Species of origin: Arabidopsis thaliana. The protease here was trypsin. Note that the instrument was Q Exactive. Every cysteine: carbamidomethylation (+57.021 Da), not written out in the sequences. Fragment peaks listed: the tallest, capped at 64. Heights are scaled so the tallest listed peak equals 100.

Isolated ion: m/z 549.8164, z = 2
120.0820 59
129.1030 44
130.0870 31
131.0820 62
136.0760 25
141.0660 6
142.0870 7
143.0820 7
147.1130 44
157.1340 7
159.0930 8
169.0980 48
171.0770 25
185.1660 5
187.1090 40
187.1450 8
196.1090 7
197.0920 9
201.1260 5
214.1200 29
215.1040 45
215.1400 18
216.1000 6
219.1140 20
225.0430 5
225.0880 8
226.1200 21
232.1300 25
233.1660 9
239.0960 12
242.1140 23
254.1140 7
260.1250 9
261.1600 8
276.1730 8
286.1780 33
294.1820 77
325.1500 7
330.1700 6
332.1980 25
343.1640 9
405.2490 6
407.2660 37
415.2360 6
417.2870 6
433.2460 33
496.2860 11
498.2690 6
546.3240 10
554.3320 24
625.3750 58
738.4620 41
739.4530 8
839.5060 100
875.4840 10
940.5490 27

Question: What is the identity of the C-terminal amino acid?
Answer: That is lysine (K).

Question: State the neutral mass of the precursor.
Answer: Applying (m/z − 1.00728) × 2 yields 1097.618 Da.

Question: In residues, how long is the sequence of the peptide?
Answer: 10 residues.

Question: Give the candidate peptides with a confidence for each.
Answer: GTTTLAFIFK
Certainty: near certain, 99%

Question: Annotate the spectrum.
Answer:
imm. F	120.0820
y1-H2O	129.1030
y1-NH3	130.0870
a2	131.0820
b2-H2O	141.0660
y1	147.1130
internal TL-CO	187.1450
internal TL	215.1400
internal AF	219.1140
a3	232.1300
internal FI-CO	233.1660
b3-H2O	242.1140
b3	260.1250
internal FI	261.1600
y2-H2O	276.1730
internal TLA	286.1780
y2	294.1820
internal LAF	332.1980
b4-H2O	343.1640
y3	407.2660
internal TLAF	433.2460
y4	554.3320
y5	625.3750
y6	738.4620
y7	839.5060
y8	940.5490

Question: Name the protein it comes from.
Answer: Proteasome subunit beta type-5-A (PBE1, O23717), residues 57 to 66 (other genes whose proteins hold it: 3).

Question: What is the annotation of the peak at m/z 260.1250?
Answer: You are looking at b3 at m/z 260.1250, which corresponds to the first 3 residues (GTT), charge 1+.

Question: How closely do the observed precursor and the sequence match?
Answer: m/z (calc) = 549.8133; error = +5.6 ppm.

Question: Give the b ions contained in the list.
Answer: b3.